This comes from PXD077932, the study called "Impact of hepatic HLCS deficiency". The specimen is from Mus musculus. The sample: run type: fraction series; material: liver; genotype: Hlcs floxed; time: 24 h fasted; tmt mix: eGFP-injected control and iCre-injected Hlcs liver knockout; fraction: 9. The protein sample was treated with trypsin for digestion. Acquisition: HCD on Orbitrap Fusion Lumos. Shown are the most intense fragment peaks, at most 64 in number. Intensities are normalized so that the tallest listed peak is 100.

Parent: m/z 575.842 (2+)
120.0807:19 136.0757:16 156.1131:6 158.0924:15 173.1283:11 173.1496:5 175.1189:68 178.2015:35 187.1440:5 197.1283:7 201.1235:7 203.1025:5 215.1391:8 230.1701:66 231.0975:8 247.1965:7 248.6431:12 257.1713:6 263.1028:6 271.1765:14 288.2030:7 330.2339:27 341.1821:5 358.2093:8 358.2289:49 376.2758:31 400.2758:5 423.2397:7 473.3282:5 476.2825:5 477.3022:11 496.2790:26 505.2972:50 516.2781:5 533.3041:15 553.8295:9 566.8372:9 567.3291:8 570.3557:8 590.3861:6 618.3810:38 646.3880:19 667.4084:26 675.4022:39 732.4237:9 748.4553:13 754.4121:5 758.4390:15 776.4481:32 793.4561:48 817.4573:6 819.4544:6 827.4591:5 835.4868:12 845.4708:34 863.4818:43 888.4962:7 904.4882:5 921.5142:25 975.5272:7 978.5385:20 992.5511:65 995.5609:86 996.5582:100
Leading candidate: (+229.16)-QFLGTSLR [very high]
Mods: a TMT 6/10/11-plex tag on the N-terminus
Elemental formula: C49[13C]4H88N13[15N]O14
Theoretical neutral mass: 1149.6709 Da
Backbone bonds with an ion: 7 of 7
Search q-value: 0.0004
Protein: N-acetylgalactosamine-6-sulfatase (Galns, Q571E4)
Position in protein: 242-249
Residues the ladder does not order: none
Matched peaks: F immonium at 120.08 | y1-NH3 at 158.09 | internal SL-CO at 173.13 | y1 at 175.12 | internal SL at 201.12 | whole tag at 230.17 | y2-NH3 at 271.18 | y2 at 288.20 | a1 at 330.23 | y3-NH3 at 358.21 | b1 at 358.23 | y4 at 476.28 | a2 at 477.30 | b2 at 505.30 | y5-NH3 at 516.28 | y5 at 533.30 | p-H2O 2+ at 566.84 | p-NH3 2+ at 567.33 | a3 at 590.39 | b3 at 618.38 | y6 at 646.39 | b4 at 675.40 | a5 at 748.46 | b5-H2O at 758.44 | b5 at 776.45 | y7 at 793.46 | a6 at 835.49 | b6-H2O at 845.47 | b6 at 863.48